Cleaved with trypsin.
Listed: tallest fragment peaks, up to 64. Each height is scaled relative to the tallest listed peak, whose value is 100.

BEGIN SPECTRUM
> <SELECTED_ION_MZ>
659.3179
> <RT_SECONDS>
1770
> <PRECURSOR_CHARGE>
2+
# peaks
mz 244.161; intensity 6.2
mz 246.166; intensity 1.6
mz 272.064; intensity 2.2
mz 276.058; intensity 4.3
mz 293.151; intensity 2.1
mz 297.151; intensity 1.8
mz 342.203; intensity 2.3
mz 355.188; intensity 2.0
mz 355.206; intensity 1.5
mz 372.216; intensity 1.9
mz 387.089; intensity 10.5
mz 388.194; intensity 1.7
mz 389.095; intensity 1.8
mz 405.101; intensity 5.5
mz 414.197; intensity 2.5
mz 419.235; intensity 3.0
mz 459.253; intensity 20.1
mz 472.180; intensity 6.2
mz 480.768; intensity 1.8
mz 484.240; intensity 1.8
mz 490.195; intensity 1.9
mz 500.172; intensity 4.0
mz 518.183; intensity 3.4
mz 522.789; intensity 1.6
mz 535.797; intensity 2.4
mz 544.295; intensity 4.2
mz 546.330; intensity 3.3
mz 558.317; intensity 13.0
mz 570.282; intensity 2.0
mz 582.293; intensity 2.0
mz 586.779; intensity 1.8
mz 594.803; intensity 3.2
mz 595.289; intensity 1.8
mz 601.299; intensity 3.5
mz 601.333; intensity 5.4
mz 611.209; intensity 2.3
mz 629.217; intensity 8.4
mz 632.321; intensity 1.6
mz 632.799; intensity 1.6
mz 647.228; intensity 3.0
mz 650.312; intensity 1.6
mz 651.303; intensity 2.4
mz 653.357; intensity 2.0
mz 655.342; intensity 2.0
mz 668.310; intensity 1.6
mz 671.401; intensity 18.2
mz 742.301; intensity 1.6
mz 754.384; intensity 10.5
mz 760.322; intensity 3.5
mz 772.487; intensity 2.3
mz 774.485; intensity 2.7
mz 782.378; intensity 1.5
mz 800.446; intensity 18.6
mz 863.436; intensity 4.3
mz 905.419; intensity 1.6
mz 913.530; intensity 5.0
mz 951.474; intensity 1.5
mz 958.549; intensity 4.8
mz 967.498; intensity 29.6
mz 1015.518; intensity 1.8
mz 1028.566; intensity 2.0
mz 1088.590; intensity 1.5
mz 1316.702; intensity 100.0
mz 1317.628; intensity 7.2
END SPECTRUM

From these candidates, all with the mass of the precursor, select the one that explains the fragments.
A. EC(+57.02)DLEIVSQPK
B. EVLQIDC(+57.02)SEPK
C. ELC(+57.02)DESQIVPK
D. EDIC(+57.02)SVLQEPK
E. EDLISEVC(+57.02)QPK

EC(+57.02)DLEIVSQPK, labeled A. Counting the matched b and y ions gives 12 for A, 3 for B, 6 for C, 4 for D and 2 for E.

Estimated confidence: 0.99
Fragment matches: y2 = 244.161 | b2-H2O = 272.064 | y3-NH3 = 355.188 | y3 = 372.216 | b3-H2O = 387.089 | b3 = 405.101 | y4 = 459.253 | a4 = 490.195 | b4-H2O = 500.172 | b4 = 518.183 | y5 = 558.317 | y10 2+ = 594.803 | b5-H2O = 629.217 | b5 = 647.228 | precursor-H2O 2+ = 650.312 | y6 = 671.401 | b6-H2O = 742.301 | b6 = 760.322 | y7 = 800.446 | y8 = 913.530 | y9 = 1028.566 | precursor = 1317.628